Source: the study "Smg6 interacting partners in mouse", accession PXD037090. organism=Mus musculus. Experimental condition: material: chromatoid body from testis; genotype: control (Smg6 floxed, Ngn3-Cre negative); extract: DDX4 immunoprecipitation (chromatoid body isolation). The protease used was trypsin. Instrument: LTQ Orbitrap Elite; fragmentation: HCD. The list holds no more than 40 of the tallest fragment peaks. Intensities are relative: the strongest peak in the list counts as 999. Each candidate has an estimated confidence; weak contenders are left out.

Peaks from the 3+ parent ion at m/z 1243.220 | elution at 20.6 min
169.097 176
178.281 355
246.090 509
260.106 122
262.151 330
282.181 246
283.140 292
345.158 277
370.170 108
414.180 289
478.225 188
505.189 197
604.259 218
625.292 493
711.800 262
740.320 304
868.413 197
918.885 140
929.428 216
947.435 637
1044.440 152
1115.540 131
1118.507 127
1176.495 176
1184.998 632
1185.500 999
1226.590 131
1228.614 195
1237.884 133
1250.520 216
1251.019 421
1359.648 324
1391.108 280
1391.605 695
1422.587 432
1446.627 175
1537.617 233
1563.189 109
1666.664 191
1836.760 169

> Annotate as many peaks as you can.
262.151 [y2], 478.225 [y4], 625.292 [y5], 740.320 [y6], 868.413 [y7], 1118.507 [y9], 1422.587 [y12], 711.800 [y12^2], 1537.617 [y13], 1666.664 [y14], 1836.760 [y16], 918.885 [y16^2], 1184.998 [y21^2], 1250.520 [y22^2], 1391.108 [y25^2], 246.090 [b2], 345.158 [b3], 505.189 [b4], 604.259 [b5], 947.435 [b8], 1115.540 [b10], 1228.614 [b11], 1359.648 [b12], 1176.495 [y21-NH3^2], 1446.627 [y26-NH3^2], 929.428 [b8-H2O], 169.097 [internal-PA], 260.106 [internal-VC[Carbamidomethyl]], 282.181 [internal-PAI], 283.140 [internal-PGQ], 370.170 [internal-PGQS], 414.180 [internal-MPGQ], 1185.500 [y21^2+i], 1251.019 [y22^2+i], 1391.605 [y25^2+i]

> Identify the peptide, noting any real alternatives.
1. MNVC[Carbamidomethyl]VSKQPAIMPGQSYGLEDGSC[Carbamidomethyl]SYKDFSESR 0.99

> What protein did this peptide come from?
Heterogeneous nuclear ribonucleoprotein L (Hnrnpl, Q8R081), residues 446 to 478.

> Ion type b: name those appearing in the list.
b2, b3, b4, b5, b8, b10, b11 and b12.

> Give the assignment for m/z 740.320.
The ion at m/z 740.320 is y6, corresponding to the last 6 residues (DFSESR), charge 1+.

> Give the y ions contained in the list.
y2, y4, y5, y6, y7, y9, y12, y13, y14, y16, y21, y22 and y25.